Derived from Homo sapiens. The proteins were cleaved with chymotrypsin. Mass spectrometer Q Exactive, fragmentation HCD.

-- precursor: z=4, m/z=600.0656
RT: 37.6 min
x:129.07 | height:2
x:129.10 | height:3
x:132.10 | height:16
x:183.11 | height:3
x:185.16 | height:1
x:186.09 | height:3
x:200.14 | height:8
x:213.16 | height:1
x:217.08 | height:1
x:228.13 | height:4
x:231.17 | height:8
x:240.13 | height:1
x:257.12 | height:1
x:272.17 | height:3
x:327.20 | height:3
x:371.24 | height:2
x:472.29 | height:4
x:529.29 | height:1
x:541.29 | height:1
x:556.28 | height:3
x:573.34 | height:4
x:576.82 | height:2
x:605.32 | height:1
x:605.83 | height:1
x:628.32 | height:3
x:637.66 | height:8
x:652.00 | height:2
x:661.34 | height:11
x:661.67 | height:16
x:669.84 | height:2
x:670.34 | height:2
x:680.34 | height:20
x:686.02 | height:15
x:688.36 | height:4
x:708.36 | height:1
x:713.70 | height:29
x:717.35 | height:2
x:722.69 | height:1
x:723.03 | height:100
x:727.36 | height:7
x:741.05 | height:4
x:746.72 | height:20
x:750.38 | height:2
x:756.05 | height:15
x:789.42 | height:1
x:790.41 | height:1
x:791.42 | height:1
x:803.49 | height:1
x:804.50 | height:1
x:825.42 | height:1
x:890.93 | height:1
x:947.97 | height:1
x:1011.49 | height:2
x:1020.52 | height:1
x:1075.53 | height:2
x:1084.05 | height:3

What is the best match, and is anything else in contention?
VNERNARAAVAGEDGRMIAGQVL - high

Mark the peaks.
y1	132.10
y2	231.17
b10++	541.29
b11++	576.82
b13++	669.84
b14++	727.36
b16+++	556.28
b18+++	637.66
b19+++	661.34
b20+++	680.34
b21++	1084.05
b21+++	723.03
b22+++	756.05
y2-H2O	213.16
b16-NH3++	825.42
b17-NH3++	890.93
b20-NH3++	1011.49
b21-NH3++	1075.53
AG internal	129.07
NA internal	186.09
QV-CO internal	200.14
QV internal	228.13
AGQ internal	257.12
b19+++ isotope	661.67
b13++ isotope	670.34